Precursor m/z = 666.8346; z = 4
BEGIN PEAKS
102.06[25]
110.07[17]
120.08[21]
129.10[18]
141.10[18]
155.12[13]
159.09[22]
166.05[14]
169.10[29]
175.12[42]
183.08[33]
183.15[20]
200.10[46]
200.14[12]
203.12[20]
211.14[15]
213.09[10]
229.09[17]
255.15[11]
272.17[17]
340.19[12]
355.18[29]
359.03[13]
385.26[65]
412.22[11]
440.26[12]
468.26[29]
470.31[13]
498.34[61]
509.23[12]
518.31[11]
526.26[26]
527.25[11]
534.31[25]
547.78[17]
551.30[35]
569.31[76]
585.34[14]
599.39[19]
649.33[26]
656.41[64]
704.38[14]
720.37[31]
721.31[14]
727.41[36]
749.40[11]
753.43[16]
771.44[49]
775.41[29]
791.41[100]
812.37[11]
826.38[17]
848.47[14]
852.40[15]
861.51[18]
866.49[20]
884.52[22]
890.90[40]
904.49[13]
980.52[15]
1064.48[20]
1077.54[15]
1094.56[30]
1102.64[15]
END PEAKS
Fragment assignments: 385.26 -> y(3), 656.41 -> y(6), 498.34 -> y(4), 771.44 -> y(7), 200.10 -> b(2), 175.12 -> y(1), 890.90 -> b(16)^2, 183.08 -> b(2)-NH3, 102.06 -> Imm-E, 884.52 -> y(8), 1064.48 -> b(10), 599.39 -> y(5), 110.07 -> Imm-H, 272.17 -> y(2), 826.38 -> b(15)^2, 753.43 -> y(7)-H2O, 852.40 -> b(8), 721.31 -> b(13)^2, 340.19 -> internal-PLE, 255.15 -> y(2)-NH3
Potential peptides:
  AQCLAHDLPDPLEPLEIDGTLLPR plus a potassium ion in place of a proton (+37.956 Da), site not determined, high
Precursor neutral mass: 2663.309 Da

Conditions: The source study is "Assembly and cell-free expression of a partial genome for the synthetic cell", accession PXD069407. Sample details: material: cell-free expression reaction (PURE system); time: 16 h at 37 °C; extract: tryptic digest. For digestion, trypsin was used. Measured on Q Exactive.